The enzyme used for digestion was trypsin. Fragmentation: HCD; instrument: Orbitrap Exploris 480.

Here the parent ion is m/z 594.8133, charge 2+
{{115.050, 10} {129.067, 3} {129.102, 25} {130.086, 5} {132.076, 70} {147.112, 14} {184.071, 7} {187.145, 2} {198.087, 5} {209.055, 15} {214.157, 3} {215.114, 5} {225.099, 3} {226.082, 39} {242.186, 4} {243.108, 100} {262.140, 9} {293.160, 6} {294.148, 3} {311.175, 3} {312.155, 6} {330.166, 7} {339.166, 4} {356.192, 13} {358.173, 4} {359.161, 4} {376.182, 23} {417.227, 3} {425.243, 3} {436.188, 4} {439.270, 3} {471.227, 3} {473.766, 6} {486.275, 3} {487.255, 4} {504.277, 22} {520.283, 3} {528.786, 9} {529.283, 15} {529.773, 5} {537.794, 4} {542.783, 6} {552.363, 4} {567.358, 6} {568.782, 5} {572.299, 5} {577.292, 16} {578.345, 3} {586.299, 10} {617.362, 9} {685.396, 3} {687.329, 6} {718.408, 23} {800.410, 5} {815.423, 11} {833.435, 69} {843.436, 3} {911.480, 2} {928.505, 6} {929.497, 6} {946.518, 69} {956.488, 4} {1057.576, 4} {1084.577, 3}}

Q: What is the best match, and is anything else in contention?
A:
- NQIDTIKNDK | almost certain

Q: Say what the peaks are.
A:
y1-H2O 129.102
y1-NH3 130.086
y1 147.112
a2 215.114
b2-H2O 225.099
b2-NH3 226.082
int. IK 242.186
b2 243.108
y2 262.140
int. IDT-H2O 312.155
int. IDT 330.166
b3-NH3 339.166
b3 356.192
y3-H2O 358.173
y3 376.182
y8++ 473.766
y4-NH3 487.255
y4 504.277
y9-H2O++ 528.786
y9-NH3++ 529.283
y9++ 537.794
precursor-NH3++ 586.299
y5 617.362
y6 718.408
y7-H2O 815.423
y7 833.435
y8-H2O 928.505
y8-NH3 929.497
y8 946.518

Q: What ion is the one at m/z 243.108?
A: Identity of m/z 243.108: b2 - the first 2 residues (NQ), charge 1+.

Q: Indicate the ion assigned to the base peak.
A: The signal at m/z 243.108 is annotated b2: the first 2 residues (NQ), charge 1+.

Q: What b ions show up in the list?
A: b2 and b3.

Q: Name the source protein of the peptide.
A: LINE-1 retrotransposable element ORF2 protein (O00370), residues 388 to 397.